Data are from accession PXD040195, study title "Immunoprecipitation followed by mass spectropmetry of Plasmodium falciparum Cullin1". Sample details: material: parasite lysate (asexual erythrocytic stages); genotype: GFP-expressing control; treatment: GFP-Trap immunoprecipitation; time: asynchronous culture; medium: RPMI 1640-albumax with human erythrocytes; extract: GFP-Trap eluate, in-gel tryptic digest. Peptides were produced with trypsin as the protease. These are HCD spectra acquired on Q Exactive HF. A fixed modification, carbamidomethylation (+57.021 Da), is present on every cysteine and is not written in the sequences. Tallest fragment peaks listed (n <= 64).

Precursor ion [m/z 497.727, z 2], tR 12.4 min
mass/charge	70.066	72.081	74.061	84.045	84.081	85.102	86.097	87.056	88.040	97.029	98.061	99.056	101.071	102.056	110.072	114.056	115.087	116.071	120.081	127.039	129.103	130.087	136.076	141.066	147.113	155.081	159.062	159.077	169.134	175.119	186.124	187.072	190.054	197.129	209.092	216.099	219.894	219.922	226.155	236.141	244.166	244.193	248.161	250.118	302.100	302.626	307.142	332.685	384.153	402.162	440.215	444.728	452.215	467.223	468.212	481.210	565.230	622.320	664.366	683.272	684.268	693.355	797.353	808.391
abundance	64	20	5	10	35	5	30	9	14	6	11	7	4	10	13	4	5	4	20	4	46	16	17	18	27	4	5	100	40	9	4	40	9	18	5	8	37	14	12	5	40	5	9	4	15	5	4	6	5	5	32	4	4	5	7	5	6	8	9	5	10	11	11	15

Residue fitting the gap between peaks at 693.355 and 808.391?
The gap equals 115.036 and corresponds to aspartate (D), which has a residue mass of 115.027.

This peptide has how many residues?
9 amino acid residues.

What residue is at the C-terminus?
Lysine, symbol K.

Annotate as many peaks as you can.
147.113 [y1+ +K], 244.166 [y2+ +P], 622.320 [y5+ +TNY], 693.355 [y6+ +A], 808.391 [y7+ +D], 440.215 [y8++ +A], 187.072 [b2+ +DA], 302.100 [b3+ +D], 129.103 [y1-H2O+], 130.087 [y1-NH3+], 226.155 [y2-H2O+], 88.040 [a1+], 159.077 [a2+], 216.099 [int. TN], 402.162 [int. DATN], 70.066 [immonium P], 74.061 [immonium T], 84.081 [immonium K-NH3], 87.056 [immonium N], 136.076 [immonium Y]

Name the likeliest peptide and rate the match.
#1 DADATNYPK, probability 99%

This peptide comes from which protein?
Glideosome-associated protein 50 (GAP50, Q8I2X3), residues 135 to 143.